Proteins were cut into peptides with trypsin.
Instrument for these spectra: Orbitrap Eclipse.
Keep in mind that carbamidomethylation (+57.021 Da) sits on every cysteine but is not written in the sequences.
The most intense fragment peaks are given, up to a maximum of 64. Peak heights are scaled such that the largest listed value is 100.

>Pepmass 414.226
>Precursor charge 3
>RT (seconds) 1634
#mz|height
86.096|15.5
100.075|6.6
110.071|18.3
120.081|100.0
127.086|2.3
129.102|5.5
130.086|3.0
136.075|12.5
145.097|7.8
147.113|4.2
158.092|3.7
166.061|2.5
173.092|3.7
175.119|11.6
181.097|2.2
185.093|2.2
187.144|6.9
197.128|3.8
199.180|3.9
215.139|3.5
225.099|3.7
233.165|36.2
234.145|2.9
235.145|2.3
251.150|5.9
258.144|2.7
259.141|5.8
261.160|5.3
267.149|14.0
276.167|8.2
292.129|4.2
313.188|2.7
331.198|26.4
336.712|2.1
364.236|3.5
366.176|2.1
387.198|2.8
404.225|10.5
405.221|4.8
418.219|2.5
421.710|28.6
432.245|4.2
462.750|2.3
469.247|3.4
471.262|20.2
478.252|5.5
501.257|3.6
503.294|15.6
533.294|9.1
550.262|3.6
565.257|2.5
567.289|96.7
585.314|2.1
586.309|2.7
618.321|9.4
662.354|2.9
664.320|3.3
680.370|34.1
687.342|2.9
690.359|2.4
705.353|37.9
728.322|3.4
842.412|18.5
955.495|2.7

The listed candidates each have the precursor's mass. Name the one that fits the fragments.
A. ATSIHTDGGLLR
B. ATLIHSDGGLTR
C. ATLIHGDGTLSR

ATLIHSDGGLTR, option B.

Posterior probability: 99%
Annotation:
705.353	y7
421.710	y8++
842.412	y8
110.071	H immonium
503.294	y5
86.096	L/I immonium
175.119	y1
618.321	y6
276.167	y2
145.097	a2
259.141	y2-NH3
478.252	y9++
173.092	b2
158.092	y1-NH3
364.236	int(LIH)
469.247	y9-H2O++
687.342	y7-H2O
955.495	y9
585.314	y11++